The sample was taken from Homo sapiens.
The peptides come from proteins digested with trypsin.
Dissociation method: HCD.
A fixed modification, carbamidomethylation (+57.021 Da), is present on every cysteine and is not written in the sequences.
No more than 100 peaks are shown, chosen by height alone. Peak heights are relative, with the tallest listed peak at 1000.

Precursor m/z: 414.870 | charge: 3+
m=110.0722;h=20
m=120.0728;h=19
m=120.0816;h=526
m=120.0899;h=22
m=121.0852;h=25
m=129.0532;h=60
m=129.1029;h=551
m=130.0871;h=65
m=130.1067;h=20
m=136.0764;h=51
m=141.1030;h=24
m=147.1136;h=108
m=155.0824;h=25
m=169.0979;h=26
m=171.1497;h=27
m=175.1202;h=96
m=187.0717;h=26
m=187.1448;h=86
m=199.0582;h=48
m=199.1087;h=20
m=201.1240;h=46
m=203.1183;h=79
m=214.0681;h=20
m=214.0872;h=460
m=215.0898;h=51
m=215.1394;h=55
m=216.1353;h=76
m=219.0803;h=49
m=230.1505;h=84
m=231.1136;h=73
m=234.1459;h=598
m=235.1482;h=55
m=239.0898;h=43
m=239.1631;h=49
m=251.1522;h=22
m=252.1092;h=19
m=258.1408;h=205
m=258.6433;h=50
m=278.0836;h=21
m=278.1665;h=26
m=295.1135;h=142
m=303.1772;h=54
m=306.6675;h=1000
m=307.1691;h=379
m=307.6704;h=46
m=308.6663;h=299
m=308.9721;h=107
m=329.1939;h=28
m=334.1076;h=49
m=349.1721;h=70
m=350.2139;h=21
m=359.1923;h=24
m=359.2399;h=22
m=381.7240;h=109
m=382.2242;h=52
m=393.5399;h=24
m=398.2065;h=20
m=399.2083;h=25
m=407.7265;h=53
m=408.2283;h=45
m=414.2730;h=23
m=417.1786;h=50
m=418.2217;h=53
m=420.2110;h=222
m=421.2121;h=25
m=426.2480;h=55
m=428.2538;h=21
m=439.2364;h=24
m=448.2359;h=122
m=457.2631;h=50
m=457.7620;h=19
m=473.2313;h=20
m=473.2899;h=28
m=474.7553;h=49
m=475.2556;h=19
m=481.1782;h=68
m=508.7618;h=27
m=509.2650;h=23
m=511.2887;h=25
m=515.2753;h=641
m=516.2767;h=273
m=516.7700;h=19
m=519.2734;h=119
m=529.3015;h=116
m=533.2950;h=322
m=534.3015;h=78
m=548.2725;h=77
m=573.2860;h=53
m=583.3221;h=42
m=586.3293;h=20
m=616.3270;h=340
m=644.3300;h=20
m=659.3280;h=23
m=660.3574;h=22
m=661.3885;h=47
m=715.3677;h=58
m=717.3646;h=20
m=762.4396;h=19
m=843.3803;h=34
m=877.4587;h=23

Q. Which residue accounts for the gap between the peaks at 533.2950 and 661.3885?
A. gap=128.0935; residue=lysine (K); residue mass=128.0950

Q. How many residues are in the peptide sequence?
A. It contains 11 residues.

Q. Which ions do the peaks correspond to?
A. y1 +K at 147.1136, y2 +S at 234.1459, y3 +D at 349.1721, y4 +A at 420.2110, y5 +I at 533.2950, y6 +K at 661.3885, y7 +T at 762.4396, y7++ at 381.7240, y8 +D at 877.4587, y8++ at 439.2364, y9++ +A at 474.7553, y10++ +M(ox) at 548.2725, b2 +FM(ox) at 295.1135, b4 +AD at 481.1782, y1-H2O at 129.1029, y1-NH3 at 130.0871, y2-H2O at 216.1353, y10-CH4SO++ at 516.2767, b2-CH4SO at 231.1136, b4-CH4SO at 417.1786, parent-CH4SO+++ at 393.5399, int(M(ox)AD) at 334.1076, int(TKIA) at 414.2730, int(KIAD) at 428.2538, imm. F at 120.0816, imm. F 13C at 121.0852, y1-H2O 13C at 130.1067, y2 13C at 235.1482, y7++ 13C at 382.2242, y4 13C at 421.2121, y9++ 13C at 475.2556, y5 13C at 534.3015

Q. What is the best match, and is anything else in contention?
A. FM(ox)ADTKIADSK (fairly high, 90%)